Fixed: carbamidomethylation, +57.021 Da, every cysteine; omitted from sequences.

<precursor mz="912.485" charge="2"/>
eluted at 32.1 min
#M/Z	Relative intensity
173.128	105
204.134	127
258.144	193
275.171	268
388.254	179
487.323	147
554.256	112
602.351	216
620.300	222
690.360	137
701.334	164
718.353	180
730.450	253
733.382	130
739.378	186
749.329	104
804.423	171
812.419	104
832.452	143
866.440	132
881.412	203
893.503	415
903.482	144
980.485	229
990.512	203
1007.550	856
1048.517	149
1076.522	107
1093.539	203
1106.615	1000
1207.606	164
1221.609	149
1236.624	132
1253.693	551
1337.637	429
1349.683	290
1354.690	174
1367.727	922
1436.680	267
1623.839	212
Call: SLGAQNFVNYKDVIAGK
Confidence: 0.99
Other contenders: none
Modifications: none; Formula: C82H130N22O25; Calculated mass: 1822.9577 Da; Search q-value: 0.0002; Order not fixed by the main ion series: S1-L2, A4-Q5, G16-K17
Peak assignments: a2+ = 173.128; y2+ = 204.134; b3+ = 258.144; y3+ = 275.171; y4+ = 388.254; y5+ = 487.323; b6-NH3+ = 554.256; y6+ = 602.351; a7+ = 690.360; b7-NH3+ = 701.334; b7+ = 718.353; y7+ = 730.450; y15++ = 812.419; y8+ = 893.503; precursor-H2O++ = 903.482; y9-NH3+ = 990.512; y9+ = 1007.550; b10-H2O+ = 1076.522; y10+ = 1106.615; y11+ = 1253.693; b12+ = 1337.637; y12+ = 1367.727; y15+ = 1623.839

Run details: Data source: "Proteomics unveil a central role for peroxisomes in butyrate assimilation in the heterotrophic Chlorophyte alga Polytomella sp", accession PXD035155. The origin of the sample is Polytomella sp. SAG 198.80. The digest was prepared with trypsin. Analysis was carried out on Q Exactive HF.